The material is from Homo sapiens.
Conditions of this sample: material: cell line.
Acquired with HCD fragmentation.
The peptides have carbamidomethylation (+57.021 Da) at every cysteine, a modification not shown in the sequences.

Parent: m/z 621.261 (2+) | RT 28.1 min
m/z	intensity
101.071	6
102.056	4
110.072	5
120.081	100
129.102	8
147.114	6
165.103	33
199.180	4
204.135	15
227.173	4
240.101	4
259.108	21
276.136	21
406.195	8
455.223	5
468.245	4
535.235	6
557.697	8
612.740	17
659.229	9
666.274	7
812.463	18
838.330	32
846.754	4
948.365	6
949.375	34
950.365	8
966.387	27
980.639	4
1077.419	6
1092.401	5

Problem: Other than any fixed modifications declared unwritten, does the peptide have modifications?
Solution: Yes, it has deamidation on N9.

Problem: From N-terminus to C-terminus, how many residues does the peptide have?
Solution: 11 residues.

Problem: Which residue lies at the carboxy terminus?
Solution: K = lysine.

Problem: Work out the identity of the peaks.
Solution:
y1 +K 147.11
y2 +G 204.14
y4 +SN[Deamidated] 406.20
y5 +E 535.24
y6 +M 666.27
y8 +GD 838.33
y9 +Q 966.39
b2 +FQ 276.14
y1-H2O 129.10
y9-H2O 948.37
y9-NH3 949.38
y10-NH3 1077.42
b2-NH3 259.11
precursor-NH3^2+ 612.74
imm Q 101.07
imm E 102.06
imm F 120.08

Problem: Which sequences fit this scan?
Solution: FQQGDMESN[Deamidated]GK
Est. probability: 99%

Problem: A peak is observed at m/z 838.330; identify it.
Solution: The peak at m/z 838.330 comes from y8, that is, the last 8 residues (GDMESNGK), charge 1+.

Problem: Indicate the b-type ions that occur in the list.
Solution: b2.

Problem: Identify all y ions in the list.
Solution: y1, y2, y4, y5, y6, y8 and y9.